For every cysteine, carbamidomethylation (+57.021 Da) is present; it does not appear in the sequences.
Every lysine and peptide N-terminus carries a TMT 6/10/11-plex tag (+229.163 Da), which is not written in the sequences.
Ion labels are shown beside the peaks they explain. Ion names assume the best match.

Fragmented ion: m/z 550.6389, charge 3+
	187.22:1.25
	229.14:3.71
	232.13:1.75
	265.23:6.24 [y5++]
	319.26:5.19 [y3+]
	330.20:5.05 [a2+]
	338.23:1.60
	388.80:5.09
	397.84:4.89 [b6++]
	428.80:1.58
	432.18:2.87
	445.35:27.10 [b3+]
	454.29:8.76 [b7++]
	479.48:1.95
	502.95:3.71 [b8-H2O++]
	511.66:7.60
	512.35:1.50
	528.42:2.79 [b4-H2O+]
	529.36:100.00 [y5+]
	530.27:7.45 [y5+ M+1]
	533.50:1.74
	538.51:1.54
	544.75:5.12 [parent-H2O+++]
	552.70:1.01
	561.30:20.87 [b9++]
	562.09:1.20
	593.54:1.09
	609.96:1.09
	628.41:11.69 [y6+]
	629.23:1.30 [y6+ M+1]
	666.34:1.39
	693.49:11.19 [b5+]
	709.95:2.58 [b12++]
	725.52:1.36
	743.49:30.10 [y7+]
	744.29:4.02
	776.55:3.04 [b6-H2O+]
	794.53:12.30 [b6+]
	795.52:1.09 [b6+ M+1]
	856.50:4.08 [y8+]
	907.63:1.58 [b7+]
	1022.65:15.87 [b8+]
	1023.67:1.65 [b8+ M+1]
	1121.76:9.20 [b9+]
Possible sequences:
#1 AGSTFTIDVPISGR [0.99]
PTMs: only the fixed ones
Calculated monoisotopic mass: 1648.8987 Da
Backbone bonds with an ion: 8 of 13
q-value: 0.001
From protein: Titin (Ttn, A2ASS6)
Residues: 30450-30463
Protein's organism: Mus musculus
Measured neutral mass: 1648.895 Da

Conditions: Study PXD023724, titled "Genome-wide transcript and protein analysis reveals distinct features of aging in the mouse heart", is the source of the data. This one is from Mus musculus. Proteolysis was carried out with trypsin. Mass spectrometer Orbitrap Fusion, fragmentation CID. The fragment scans are low resolution (about ±0.5 m/z).